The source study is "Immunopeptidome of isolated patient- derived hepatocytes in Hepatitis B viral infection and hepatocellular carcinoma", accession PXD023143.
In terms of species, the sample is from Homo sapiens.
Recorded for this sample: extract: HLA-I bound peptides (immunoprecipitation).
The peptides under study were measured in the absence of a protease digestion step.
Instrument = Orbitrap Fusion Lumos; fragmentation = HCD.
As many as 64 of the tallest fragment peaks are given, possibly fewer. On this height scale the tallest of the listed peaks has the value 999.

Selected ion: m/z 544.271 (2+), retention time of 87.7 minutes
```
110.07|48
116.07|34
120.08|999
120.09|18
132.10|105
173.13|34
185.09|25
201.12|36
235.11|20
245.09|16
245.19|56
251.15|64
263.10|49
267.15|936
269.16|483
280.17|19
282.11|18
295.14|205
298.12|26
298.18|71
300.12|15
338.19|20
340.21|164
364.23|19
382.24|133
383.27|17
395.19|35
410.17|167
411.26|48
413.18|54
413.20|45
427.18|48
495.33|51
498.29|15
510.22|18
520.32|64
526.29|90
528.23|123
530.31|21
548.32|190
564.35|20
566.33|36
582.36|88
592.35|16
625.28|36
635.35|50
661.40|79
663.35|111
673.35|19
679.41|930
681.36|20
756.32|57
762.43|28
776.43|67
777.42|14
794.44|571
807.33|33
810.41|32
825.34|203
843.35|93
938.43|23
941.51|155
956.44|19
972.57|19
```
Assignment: TPVDDPMSLL
Chance of being right: 90%
Modified residues: none
Explained intensity: 12%
Bonds covered: 7 of 9
Protein match: DNA-binding protein inhibitor ID-2 (ID2, Q02363)
Species: Homo sapiens
Observed mass: 1086.527 Da
Ion assignments: y1 at 132.10, y2 at 245.19, b3-H2O at 280.17, b3 at 298.18, b4-H2O at 395.19, b4 at 413.20, b5-H2O at 510.22, b5 at 528.23, b6 at 625.28, b7 at 756.32, b8-H2O at 825.34, b8 at 843.35, b9-H2O at 938.43, b9 at 956.44